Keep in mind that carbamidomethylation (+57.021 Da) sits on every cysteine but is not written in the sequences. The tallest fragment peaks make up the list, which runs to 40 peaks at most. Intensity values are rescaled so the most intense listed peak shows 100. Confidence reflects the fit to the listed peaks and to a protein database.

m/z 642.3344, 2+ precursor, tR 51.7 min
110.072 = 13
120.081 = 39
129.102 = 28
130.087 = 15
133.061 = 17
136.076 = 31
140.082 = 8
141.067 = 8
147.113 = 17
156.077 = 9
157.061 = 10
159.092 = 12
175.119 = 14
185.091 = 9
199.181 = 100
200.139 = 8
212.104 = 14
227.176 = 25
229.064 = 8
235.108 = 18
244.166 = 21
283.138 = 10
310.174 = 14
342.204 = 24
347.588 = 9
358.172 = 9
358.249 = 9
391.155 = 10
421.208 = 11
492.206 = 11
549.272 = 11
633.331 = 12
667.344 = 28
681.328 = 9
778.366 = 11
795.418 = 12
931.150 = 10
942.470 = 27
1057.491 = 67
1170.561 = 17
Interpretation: ILDFQTQQYK (confidence 0.99)
Chemical formula: C59H90N14O18
Precursor mass error: -1.2 ppm
Explained intensity: 65%
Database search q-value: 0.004
Species: Homo sapiens
Observed mass: 1282.654 Da
Order not shown by the fragments: F4-Q5, T6-Q8
Matched peaks: y1 +K (147.113); y2 +Y (310.174); y5 +TQQ (667.344); y7 +FQ (942.470); y8 +D (1057.491); b2 +IL (227.176); b3 +D (342.204); y1-H2O (129.102); y1-NH3 (130.087); y3-NH3 (421.208); y4-NH3 (549.272); y6-NH3 (778.366); a2 (199.181); precursor-H2O^2 (633.331); int(QTQ) (358.172); int(DFQT) (492.206); F immonium (120.081); Y immonium (136.076)

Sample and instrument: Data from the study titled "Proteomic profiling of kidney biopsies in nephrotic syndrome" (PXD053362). In terms of species, the sample is from Homo sapiens. Recorded for this sample: material: laser-microdissected kidney biopsy tissue (FFPE); clinical group: idiopathic nephrotic syndrome. Proteolytic enzyme: trypsin. The mass spectrometer used was Orbitrap Exploris 480, with HCD as the fragmentation method.